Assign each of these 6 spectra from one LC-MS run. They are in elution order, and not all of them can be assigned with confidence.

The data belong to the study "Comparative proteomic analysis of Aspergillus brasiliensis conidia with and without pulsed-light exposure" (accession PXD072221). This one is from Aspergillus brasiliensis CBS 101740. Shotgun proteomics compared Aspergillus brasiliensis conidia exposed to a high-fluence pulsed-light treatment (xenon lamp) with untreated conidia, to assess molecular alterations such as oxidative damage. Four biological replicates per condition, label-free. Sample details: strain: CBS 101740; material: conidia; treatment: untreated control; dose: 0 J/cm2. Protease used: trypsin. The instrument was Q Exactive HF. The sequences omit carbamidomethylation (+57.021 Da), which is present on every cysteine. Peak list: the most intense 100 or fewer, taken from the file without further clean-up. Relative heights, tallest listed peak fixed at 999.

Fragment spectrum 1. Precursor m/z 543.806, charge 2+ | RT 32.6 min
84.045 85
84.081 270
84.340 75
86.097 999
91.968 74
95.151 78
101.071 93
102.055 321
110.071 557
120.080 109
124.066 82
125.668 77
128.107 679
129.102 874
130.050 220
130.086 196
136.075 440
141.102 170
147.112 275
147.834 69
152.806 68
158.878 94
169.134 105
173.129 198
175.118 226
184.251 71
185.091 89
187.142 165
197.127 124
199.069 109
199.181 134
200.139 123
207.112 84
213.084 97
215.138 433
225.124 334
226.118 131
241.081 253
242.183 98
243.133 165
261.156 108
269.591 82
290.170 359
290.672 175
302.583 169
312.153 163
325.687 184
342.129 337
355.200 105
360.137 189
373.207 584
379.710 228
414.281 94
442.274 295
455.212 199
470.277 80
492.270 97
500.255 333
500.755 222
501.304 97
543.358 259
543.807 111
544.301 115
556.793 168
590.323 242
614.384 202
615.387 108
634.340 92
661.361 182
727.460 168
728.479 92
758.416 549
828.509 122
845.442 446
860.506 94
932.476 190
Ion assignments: immonium E-H2O 84.045, immonium K-NH3 84.081, immonium L/I 86.097, a1 102.055, y1-H2O 129.102, b1 130.050, y1-NH3 130.086, y1 147.112, b2-H2O 241.081, b3-H2O 342.129, y3-H2O 355.200, b3 360.137, y3 373.207, b4-H2O 455.212, y8-H2O++ 470.277, y4 501.304, parent++ 543.807, y5 614.384, y5 isotope 615.387, y6 727.460, y7 828.509
Putative IDs:
1) [+42.0106]-SETLLKPEK, probability 99%
Theoretical neutral mass: 1085.5968 Da
Taxon: Aspergillus brasiliensis

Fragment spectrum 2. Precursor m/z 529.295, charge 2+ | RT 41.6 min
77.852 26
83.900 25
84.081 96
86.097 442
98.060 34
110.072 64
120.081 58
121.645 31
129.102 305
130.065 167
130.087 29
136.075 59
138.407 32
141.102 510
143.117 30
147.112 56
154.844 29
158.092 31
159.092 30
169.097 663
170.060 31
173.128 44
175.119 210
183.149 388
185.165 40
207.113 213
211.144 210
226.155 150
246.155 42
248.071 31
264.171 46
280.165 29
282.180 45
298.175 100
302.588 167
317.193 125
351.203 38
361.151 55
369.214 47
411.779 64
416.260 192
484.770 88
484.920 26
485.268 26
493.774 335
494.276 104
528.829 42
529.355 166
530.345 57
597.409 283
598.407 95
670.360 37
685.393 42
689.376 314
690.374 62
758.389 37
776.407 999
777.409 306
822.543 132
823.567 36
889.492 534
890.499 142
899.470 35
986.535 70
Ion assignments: immonium L/I 86.097, a2 141.102, y1-NH3 158.092, b2 169.097, y1 175.119, internal PL-CO 183.149, internal PL 211.144, y2 246.155, internal SC 248.071, b3-H2O 264.171, internal PLS-H2O 280.165, b3 282.180, internal PLS 298.175, y3 317.193, b4-H2O 351.203, internal LSC 361.151, b4 369.214, y4 416.260, y9-H2O++ 484.770, y9-H2O++ isotope 485.268, y9++ 493.774, y9++ isotope 494.276, internal PLSCLV 670.360, y6 689.376, y6 isotope 690.374, y7-H2O 758.389, y7 776.407, y7 isotope 777.409, y8 889.492, y8 isotope 890.499, y9 986.535
Putative IDs:
1) APLSCLVAAR, probability 99%
Theoretical neutral mass: 1056.5750 Da
Taxon: Aspergillus brasiliensis

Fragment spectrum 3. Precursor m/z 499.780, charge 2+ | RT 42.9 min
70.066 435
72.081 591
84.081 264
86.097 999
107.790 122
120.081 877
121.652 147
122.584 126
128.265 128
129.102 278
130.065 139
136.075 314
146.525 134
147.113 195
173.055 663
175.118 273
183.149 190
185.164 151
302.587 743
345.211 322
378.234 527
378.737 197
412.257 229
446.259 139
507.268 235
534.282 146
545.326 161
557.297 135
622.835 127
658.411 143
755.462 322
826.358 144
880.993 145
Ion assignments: immonium P 70.066, immonium K-NH3 84.081, immonium L/I 86.097, y1-H2O 129.102, y1 147.113, b2 173.055, y3 345.211, y7++ 378.234, y7++ isotope 378.737, y5 545.326, y6 658.411, y7 755.462
Putative IDs:
1) DGAPLSLPTK, probability 99%
Theoretical neutral mass: 997.5444 Da
Taxon: Aspergillus brasiliensis

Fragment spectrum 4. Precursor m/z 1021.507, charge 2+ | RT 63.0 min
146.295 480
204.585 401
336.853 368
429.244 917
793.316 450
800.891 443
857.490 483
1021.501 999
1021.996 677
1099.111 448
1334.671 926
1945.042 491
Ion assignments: y5 429.244, y15++ 800.891, parent++ 1021.501, parent++ isotope 1021.996, y13 1334.671
Putative IDs:
1) GDVLGHEFCGIVETVGPGAK, probability 60%
2) none of these, probability 40%

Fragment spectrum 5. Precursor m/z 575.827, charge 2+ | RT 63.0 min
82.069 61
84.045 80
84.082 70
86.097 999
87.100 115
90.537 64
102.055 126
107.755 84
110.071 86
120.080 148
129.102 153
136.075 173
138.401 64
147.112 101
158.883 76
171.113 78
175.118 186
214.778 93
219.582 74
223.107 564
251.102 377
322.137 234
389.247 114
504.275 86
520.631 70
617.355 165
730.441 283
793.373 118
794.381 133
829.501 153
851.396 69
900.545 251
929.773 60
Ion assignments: immonium L/I 86.097, immonium L/I isotope 87.100, immonium Y 136.075, internal AV 171.113, y1 175.118, a2 223.107, b2 251.102, b3 322.137, y3 389.247, y4 504.275, y5 617.355, y6 730.441, y7 829.501, y8 900.545
Putative IDs:
1) SYAVLIDTLR, probability 99%
Theoretical neutral mass: 1149.6394 Da
Taxon: Aspergillus brasiliensis

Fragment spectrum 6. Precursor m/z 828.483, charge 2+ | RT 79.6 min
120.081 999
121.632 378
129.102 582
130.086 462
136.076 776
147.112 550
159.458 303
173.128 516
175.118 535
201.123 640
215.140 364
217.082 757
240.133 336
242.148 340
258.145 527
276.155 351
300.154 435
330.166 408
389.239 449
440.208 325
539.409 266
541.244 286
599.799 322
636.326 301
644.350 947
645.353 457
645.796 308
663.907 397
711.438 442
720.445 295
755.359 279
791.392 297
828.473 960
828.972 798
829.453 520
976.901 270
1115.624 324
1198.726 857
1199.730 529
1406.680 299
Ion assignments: y1-H2O 129.102, y1-NH3 130.086, y1 147.112, b2 217.082, internal GAI 242.148, y2-H2O 258.145, y2 276.155, internal AID 300.154, b3 330.166, y3 389.239, y12++ 663.907, y13-H2O++ 711.438, y13++ 720.445
Putative IDs:
1) TDIQGAIDKLLVLEK, probability 90%
Theoretical neutral mass: 1654.9505 Da
Taxon: Aspergillus brasiliensis